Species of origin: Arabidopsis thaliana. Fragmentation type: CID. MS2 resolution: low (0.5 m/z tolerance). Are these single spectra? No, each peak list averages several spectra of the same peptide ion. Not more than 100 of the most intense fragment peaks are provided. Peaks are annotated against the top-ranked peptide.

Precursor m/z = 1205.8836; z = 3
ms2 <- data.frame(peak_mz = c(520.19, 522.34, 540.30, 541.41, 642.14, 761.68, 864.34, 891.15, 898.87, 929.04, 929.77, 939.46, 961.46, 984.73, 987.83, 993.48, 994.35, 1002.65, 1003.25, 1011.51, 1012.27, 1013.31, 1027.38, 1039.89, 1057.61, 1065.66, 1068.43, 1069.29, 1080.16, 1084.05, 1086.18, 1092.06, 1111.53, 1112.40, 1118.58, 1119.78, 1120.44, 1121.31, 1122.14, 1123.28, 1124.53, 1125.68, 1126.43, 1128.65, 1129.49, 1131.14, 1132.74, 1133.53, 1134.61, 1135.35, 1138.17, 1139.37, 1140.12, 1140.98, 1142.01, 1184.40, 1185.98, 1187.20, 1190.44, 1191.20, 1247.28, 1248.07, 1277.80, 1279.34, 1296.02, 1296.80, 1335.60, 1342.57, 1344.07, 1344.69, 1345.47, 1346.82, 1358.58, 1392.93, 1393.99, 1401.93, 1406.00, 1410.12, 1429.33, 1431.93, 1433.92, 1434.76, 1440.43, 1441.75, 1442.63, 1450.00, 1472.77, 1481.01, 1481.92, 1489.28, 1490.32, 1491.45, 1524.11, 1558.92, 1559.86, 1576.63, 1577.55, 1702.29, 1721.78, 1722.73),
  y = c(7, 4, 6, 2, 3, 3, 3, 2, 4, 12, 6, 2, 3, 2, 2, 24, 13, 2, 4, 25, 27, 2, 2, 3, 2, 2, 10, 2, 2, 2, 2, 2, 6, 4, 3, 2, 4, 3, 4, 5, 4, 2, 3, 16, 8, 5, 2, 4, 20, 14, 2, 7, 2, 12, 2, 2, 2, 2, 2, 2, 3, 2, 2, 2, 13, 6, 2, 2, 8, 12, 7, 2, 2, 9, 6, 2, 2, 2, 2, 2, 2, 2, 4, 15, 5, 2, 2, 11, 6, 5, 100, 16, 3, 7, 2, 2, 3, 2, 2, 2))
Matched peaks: 1011.51 = y16++, 1068.43 = y17++ +L, 1111.53 = y18++ +S, 1247.28 = y21++ +PSS, 1296.02 = y22++ +P, 1392.93 = y24++ +PP, 1123.28 = b10, 540.30 = b5-H3PO4, 1576.63 = b15-H2O, 1721.78 = b17-H3PO4, 1489.28 = b27-H3PO4++, 929.04 = y24+++ or b8
First choice: (me2)-STSS(ph)S(ph)PPPPPPSSSLPQQ(deam)EQEQDQQQLPLRR - 0.15; or (me2)-S(ph)TSSS(ph)PPPPPPSSSLPQQ(deam)EQEQDQQQLPLRR - 0.10; or (me2)-STS(ph)SS(ph)PPPPPPSSSLPQQ(deam)EQEQDQQQLPLRR - 0.10; or (me2)-STS(ph)S(ph)SPPPPPPSSSLPQQEQEQDQQQ(deam)LPLRR - 0.10